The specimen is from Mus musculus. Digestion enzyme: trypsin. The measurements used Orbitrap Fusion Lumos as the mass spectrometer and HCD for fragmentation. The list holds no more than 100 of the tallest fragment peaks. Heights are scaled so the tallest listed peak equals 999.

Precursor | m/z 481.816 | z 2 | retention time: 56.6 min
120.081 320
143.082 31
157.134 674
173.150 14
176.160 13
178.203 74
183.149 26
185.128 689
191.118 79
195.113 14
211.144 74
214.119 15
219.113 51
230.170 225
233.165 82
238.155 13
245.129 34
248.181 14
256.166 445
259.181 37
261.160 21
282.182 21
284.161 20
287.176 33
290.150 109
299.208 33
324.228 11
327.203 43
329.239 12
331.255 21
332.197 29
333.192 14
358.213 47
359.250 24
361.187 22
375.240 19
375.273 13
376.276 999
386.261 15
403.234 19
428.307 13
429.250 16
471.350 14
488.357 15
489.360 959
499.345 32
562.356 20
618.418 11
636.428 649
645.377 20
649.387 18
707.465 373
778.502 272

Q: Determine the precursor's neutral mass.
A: It comes to 961.617 Da, via (m/z − 1.00728) × 2.

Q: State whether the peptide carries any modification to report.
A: Yes. To report: a TMT 6/10/11-plex tag on K7.

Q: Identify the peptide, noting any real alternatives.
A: ALAAFLK[TMT6plex] (98%)

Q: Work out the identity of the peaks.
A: 376.276: y1, 489.360: y2, 636.428: y3, 707.465: y4, 778.502: y5, 185.128: b2, 256.166: b3, 327.203: b4, 359.250: y1-NH3, 471.350: y2-H2O, 618.418: y3-H2O, 238.155: b3-H2O, 157.134: a2, 299.208: a4, 143.082: int AA, 191.118: int AF-CO, 219.113: int AF, 233.165: int FL-CO, 261.160: int FL, 290.150: int AAF, 332.197: int AFL, 403.234: int LAAF, 120.081: imm. F, 230.170: whole tag